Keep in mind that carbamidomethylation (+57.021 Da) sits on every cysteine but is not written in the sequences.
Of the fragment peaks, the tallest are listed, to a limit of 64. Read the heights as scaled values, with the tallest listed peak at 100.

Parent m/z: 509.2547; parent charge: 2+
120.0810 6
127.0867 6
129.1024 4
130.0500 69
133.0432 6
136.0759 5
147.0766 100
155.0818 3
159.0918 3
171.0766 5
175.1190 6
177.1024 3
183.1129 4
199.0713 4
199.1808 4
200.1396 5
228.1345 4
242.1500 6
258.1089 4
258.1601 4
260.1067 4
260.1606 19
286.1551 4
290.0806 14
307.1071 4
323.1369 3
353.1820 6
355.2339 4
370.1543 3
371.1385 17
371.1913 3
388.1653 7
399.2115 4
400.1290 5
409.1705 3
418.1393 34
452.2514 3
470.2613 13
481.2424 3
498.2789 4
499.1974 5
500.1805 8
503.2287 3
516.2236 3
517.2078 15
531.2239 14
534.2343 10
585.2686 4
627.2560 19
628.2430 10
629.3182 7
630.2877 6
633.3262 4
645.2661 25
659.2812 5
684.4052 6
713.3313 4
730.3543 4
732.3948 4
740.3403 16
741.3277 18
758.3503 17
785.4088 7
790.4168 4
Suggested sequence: QVCEQLIQ
Certainty: 99%
Other candidates: none
Mods: only the fixed ones; Bonds covered: 6 of 7; Protein: Collagen alpha-1(XIV) chain (COL14A1, Q05707); Position in protein: 1622-1629; Species: Homo sapiens; Neutral mass: 1016.495 Da; Peptide ends: one end was not made by the enzyme
Explained peaks:
130.0500  y1-NH3
133.0432  imm C(cam)
147.0766  y1
200.1396  a2
228.1345  b2
242.1500  y2-H2O
258.1089  internal EQ
260.1067  internal VC
260.1606  y2
290.0806  internal CE
353.1820  internal EQL-H2O
355.2339  y3-H2O
370.1543  b3-H2O
371.1385  b3-NH3
371.1913  internal EQL
388.1653  b3
400.1290  internal CEQ-H2O
418.1393  internal CEQ
499.1974  b4-H2O
500.1805  b4-NH3
517.2078  b4
531.2239  internal CEQL
627.2560  b5-H2O
628.2430  b5-NH3
645.2661  b5
730.3543  a6
740.3403  b6-H2O
741.3277  b6-NH3
758.3503  b6

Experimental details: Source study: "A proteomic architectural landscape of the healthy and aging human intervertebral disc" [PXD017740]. Species of origin: Homo sapiens. The sample: material: intervertebral disc; extract: 4M guanidine hydrochloride extract, tryptic peptides; fraction: high pH reversed-phase fraction 2. Proteolytic enzyme: trypsin. Spectra were acquired by HCD fragmentation; the instrument was Orbitrap Fusion Lumos.